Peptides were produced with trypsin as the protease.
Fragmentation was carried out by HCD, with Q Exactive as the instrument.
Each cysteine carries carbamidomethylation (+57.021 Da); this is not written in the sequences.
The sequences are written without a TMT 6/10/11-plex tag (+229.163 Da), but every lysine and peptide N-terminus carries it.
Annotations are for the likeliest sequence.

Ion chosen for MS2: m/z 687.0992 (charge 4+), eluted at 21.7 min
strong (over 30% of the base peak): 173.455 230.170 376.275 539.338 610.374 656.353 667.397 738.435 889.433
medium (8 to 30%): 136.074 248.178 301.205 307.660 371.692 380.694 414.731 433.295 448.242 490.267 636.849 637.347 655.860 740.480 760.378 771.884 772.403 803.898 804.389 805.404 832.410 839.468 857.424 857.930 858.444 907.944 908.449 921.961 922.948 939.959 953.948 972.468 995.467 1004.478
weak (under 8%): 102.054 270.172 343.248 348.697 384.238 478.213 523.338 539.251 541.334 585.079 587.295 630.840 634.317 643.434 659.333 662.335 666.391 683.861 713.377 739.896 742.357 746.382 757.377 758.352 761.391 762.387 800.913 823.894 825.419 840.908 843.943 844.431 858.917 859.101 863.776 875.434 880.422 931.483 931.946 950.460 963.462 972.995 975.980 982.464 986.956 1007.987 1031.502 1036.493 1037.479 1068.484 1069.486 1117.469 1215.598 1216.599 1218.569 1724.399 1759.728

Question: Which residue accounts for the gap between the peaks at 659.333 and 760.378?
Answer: The spacing of 101.045 matches threonine (T), whose residue mass is 101.048.

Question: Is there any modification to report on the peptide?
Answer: Yes. The peptide carries the following: oxidation on M2 and oxidation on M7.

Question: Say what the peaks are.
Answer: 376.275 y1+ +K, 539.338 y2+ +Y, 270.172 y2++, 610.374 y3+ +A, 667.397 y4+ +G, 738.435 y5+ +A, 839.468 y6+ +T, 301.205 b1+ +A, 448.242 b2+ +M[Oxidation], 659.333 b4+ +PN, 760.378 b5+ +T, 662.335 b9++, 746.382 b11++ +PA, 803.898 b12++ +D, 832.410 b13++ +G, 889.433 b14++ +N, 953.948 b15++ +E, 1004.478 b16++ +T, 823.894 b13-NH3++, 880.422 b14-H2O++, 995.467 b16-H2O++, 102.054 immonium E, 136.074 immonium Y, 230.170 cleaved tag

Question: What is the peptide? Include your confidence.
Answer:
1) AM[Oxidation]PNTLM[Oxidation]FRPADGNETAGAYK	confident

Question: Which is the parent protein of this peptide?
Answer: Transketolase-1, chloroplastic (TKL-1, Q8RWV0), residues 562 to 582; number of other genes with the same peptide: 1.